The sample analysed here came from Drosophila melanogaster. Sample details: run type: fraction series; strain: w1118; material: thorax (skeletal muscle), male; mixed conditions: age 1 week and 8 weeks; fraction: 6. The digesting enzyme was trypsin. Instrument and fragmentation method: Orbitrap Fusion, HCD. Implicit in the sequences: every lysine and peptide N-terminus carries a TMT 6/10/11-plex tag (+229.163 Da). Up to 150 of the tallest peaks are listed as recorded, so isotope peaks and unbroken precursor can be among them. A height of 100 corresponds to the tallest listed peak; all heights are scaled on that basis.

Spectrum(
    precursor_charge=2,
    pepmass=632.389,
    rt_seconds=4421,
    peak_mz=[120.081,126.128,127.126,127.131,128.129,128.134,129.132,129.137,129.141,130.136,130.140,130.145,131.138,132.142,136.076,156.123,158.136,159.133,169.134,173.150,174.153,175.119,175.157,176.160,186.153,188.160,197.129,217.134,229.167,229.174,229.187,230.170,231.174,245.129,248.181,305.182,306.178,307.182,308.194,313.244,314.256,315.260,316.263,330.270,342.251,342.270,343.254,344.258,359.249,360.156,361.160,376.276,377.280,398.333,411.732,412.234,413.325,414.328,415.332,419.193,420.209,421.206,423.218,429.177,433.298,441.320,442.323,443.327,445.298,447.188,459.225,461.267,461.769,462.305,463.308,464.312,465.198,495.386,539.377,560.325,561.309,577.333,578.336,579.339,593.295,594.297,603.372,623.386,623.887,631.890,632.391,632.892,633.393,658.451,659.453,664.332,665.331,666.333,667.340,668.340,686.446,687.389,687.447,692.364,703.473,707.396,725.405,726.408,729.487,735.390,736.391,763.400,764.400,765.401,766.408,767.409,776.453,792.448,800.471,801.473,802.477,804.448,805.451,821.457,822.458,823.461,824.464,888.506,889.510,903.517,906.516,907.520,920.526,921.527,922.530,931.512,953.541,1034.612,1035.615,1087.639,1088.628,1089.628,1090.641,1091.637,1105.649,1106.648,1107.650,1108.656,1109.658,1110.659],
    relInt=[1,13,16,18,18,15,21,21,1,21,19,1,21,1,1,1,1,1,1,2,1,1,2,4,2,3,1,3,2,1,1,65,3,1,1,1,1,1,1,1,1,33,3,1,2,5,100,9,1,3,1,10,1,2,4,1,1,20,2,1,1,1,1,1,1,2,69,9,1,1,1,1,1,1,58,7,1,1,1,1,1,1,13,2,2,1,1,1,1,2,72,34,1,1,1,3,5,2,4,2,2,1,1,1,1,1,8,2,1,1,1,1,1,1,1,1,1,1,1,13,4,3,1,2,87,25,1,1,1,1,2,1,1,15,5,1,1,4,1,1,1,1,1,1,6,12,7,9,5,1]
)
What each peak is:
376.28	y1
463.31	y2
578.34	y3
725.41	y4
822.46	y5
411.73	y5^2+
921.53	y6
461.27	y6^2+
343.25	b1
442.32	b2
539.38	b3
686.45	b4
801.47	b5
888.51	b6
359.25	y1-NH3
445.30	y2-H2O
560.33	y3-H2O
561.31	y3-NH3
707.40	y4-H2O
804.45	y5-H2O
903.52	y6-H2O
315.26	a1
414.33	a2
658.45	a4
623.39	precursor-H2O^2+
632.39	precursor^2+
169.13	int VP-CO
197.13	int VP
217.13	int PF-CO
245.13	int PF
360.16	int PFD
447.19	int PFDS
459.23	int VPFD
120.08	imm F
230.17	whole tag
126.13	tag reporter
127.13	tag reporter
127.13	tag reporter
128.13	tag reporter
128.13	tag reporter
129.13	tag reporter
129.14	tag reporter
129.14	tag reporter
130.14	tag reporter
130.14	tag reporter
130.15	tag reporter
131.14	tag reporter
132.14	tag reporter 13C
231.17	whole tag 13C
316.26	a1 13C
344.26	b1 13C
361.16	int PFD 13C
377.28	y1 13C
412.23	y5^2+ 13C
415.33	a2 13C
443.33	b2 13C
461.77	y6^2+ 13C
464.31	y2 13C
579.34	y3 13C
623.89	precursor-H2O^2+ 13C
632.89	precursor^2+ 13C
633.39	precursor^2+ 13C2
659.45	a4 13C
687.45	b4 13C
726.41	y4 13C
802.48	b5 13C
805.45	y5-H2O 13C
823.46	y5 13C
824.46	y5 13C2
889.51	b6 13C
922.53	y6 13C
Assignment: LVPFDSK [99%]
Molecular formula: C54[13C]8H100N10[15N]2O15; Share of listed intensity explained: 88%; Bond coverage: 6 of 6; Neutral mass: 1262.763 Da